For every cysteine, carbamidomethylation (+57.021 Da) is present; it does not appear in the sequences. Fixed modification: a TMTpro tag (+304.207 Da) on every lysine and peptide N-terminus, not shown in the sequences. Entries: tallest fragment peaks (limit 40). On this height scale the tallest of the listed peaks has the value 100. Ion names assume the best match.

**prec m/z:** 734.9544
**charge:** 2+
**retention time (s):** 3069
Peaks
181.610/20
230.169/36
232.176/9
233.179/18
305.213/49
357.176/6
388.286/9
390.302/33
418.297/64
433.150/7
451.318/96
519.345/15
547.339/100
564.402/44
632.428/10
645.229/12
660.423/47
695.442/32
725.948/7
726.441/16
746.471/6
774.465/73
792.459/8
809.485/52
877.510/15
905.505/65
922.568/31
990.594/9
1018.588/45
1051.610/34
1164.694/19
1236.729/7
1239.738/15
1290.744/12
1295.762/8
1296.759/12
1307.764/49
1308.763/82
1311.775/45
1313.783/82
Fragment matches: 451.318 y1 +K | 564.402 y2 +L | 695.442 y3 +M | 809.485 y4 +N | 922.568 y5 +I | 1051.610 y6 +E | 418.297 b1 +L | 547.339 b2 +E | 660.423 b3 +I | 774.465 b4 +N | 905.505 b5 +M | 1018.588 b6 +L | 792.459 y4-NH3 | 390.302 a1 | 519.345 a2 | 632.428 a3 | 746.471 a4 | 877.510 a5 | 990.594 a6 | 725.948 parent-H2O++ | 726.441 parent-NH3++ | 357.176 int(EIN) | 305.213 cleaved tag
Putative peptide: LEINMLK
Probability: 99%
Modifications: only the fixed ones
Elemental formula: C54[13C]14H119N11[15N]4O17S
Calculated monoisotopic mass: 1467.8980 Da
Error: -2.6 ppm
Bonds covered: 6 of 6
From protein: Mitogen-activated protein kinase kinase kinase kinase 4 (MAP4K4, O95819)
Protein positions: 68-74
Species: Homo sapiens
Observed mass: 1467.894 Da
Order not shown by the fragments: none

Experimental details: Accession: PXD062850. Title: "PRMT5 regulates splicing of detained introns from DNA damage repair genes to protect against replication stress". Origin (species): Homo sapiens. The sample: material: Merkel cell carcinoma cells. Protein cleavage by trypsin. Acquisition details: instrument Orbitrap Eclipse, fragmentation HCD.